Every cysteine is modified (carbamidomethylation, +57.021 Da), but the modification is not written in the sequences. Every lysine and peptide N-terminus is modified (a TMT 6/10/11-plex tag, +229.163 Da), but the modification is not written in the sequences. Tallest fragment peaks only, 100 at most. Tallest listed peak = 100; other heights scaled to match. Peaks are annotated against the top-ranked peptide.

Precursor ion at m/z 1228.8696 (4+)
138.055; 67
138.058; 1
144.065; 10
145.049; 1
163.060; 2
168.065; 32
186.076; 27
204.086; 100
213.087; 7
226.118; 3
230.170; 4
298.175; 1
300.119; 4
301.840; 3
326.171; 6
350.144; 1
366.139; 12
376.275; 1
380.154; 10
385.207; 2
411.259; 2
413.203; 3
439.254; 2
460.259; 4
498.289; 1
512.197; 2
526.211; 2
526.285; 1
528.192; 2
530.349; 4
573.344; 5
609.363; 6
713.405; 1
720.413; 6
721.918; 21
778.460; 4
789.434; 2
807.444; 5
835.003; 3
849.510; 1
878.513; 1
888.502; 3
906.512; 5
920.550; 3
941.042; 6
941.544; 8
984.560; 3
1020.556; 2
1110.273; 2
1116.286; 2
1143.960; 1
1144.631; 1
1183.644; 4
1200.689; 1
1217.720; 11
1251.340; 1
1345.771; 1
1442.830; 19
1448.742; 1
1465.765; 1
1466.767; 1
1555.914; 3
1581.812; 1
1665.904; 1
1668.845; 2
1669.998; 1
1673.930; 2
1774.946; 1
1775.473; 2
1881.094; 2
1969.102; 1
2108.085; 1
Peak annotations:
376.275  y1 +K
530.349  y3 +PG
849.510  y5 +YR
920.550  y6 +A
1217.720  y9 +PTV
609.363  y9 2+
1345.771  y10 +Q
1442.830  y11 +P
721.918  y11 2+
1555.914  y12 +L
778.460  y12 2+
835.003  y13 2+ +I
941.042  y15 2+ +PD
984.560  y16 2+ +S
460.259  b2 +TE
573.344  b3 +L
720.413  b4 +F
807.444  b5 +S
906.512  b6 +V
1020.556  b7 +N
1465.765  b12
1200.689  y9-NH3
713.405  y11-NH3 2+
789.434  b5-H2O
888.502  b6-H2O
1448.742  b12-NH3
878.513  a6
138.055  HexNAc fragment
144.065  HexNAc fragment
168.065  HexNAc-2H2O
186.076  HexNAc-H2O
204.086  HexNAc
366.139  HexHexNAc
512.197  HexHexNAcFuc
528.192  Hex2HexNAc
1183.644  Y1 3+
1251.340  Y2 3+
213.087  internal-PD
226.118  internal-PQ
298.175  internal-LSP
300.119  internal-SPD
326.171  internal-PDI
385.207  internal-SLSP
413.203  internal-LSPD
439.254  internal-PDIL
230.170  whole tag
941.544  y15 2+ M+1
1466.767  b12 M+1
Rank 1: TELFSVNGTSLSPDILPQPTVAYRPGK, glycosylated (about 1566 Da of glycan, composition uncertain), taking the precursor as the M+1 isotope peak, 0.90
Neutral mass: 4911.449 Da

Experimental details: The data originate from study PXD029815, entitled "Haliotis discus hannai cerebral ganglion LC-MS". Sample: Haliotis discus hannai. Recorded for this sample: run type: fraction series; material: cerebral ganglion; time of day: 00:00 (group D) and 12:00 (group L) mixed in TMT set. Digestion: trypsin. Spectra were recorded on LTQ FT using HCD fragmentation.